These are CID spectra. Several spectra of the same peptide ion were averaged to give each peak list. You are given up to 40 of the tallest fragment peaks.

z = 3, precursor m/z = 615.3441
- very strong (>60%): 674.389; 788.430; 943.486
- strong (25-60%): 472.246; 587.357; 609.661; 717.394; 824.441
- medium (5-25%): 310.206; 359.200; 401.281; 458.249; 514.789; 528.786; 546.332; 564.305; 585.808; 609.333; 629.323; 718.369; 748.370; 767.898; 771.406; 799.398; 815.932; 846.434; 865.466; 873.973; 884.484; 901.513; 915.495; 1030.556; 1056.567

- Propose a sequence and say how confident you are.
  PVLVHGGGPEINSWLLR
Certainty: firm
Could also be: n/a

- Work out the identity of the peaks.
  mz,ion
788.430,y6
674.389,y5
943.486,b10
472.246,b10^2+
609.661,parent-NH3^3+
587.357,y4
717.394,b8
824.441,y15^2+
901.513,y7
718.369,y13^2+
401.281,y3
609.333,parent-H2O^3+
585.808,b12^2+
528.786,b11^2+
873.973,y16^2+
1056.567,b11
546.332,b5
771.406,y6-NH3
564.305,y9^2+
815.932,y15-NH3^2+
629.323,b13^2+
1030.556,y8
767.898,y14^2+
310.206,b3
359.200,b8^2+
865.466,y16-NH3^2+
884.484,y7-NH3
915.495,a10

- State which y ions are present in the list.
  y3, y4, y5, y6, y7, y8, y9, y13, y14, y15 and y16.

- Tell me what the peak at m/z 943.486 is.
  That's b10 at m/z 943.486, in other words the first 10 residues (PVLVHGGGPE), charge 1+.

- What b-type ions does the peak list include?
  b3, b5, b8, b10, b11, b12 and b13.